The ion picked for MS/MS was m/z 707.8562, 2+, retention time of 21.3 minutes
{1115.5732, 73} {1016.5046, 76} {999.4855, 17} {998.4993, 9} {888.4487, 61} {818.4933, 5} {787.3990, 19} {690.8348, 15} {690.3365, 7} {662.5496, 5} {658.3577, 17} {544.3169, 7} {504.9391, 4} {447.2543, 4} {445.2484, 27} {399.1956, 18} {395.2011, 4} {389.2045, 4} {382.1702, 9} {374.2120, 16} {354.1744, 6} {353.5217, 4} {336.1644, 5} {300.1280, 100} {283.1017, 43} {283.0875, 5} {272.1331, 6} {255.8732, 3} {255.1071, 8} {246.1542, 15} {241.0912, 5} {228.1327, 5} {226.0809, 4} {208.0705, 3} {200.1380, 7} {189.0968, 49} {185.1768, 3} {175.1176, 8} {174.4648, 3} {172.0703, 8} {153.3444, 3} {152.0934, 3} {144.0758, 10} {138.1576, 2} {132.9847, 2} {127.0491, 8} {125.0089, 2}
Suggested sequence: [Carbamidomethyl]-NQVQTENVAQAR (confidence 0.85)
Precursor mass error: +1.3 ppm
Explained intensity: 77%
Bonds covered: 11 of 11
Protein: Nucleoporin NUP57 (NUP57, P48837)
Precursor neutral mass: 1413.698 Da
Order not fixed by the main ion series: none
Assigned peaks:
* 175.1176 = y1 +R
* 246.1542 = y2 +A
* 374.2120 = y3 +Q
* 445.2484 = y4 +A
* 544.3169 = y5 +V
* 658.3577 = y6 +N
* 787.3990 = y7 +E
* 888.4487 = y8 +T
* 1016.5046 = y9 +Q
* 1115.5732 = y10 +V
* 172.0703 = b1 +[Carbamidomethyl]-N
* 300.1280 = b2 +Q
* 399.1956 = b3 +V
* 998.4993 = y9-H2O
* 999.4855 = y9-NH3
* 283.1017 = b2-NH3
* 382.1702 = b3-NH3
* 144.0758 = a1
* 272.1331 = a2
* 200.1380 = int QV-CO
* 228.1327 = int QV

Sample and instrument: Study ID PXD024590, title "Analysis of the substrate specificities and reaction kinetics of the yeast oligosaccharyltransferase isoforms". The sample analysed here came from Saccharomyces cerevisiae. The study compares the two isoforms of the yeast oligosaccharyltransferase complex, containing either Ost3p or Ost6p, purified from engineered strains that express only one isoform. Mass spectrometry of the purified complexes measured glycosylation site occupancy (after EndoH treatment) and site-specific glycan profiles on the complex glycoproteins Stt3p, Wbp1p and Ost1p. Kinetic assays with synthetic peptides and lipid-linked oligosaccharides were done separately by UPLC. The sample: strain: BY4742 derivative; material: purified oligosaccharyltransferase complex; genotype: OST3 complex only (ost6 deletion, OST3 overexpression, OST4-1D4 tag); extract: tryptic peptides, EndoH deglycosylated. The sample was digested using trypsin. The instrument in this experiment was Q Exactive; ions were fragmented by HCD.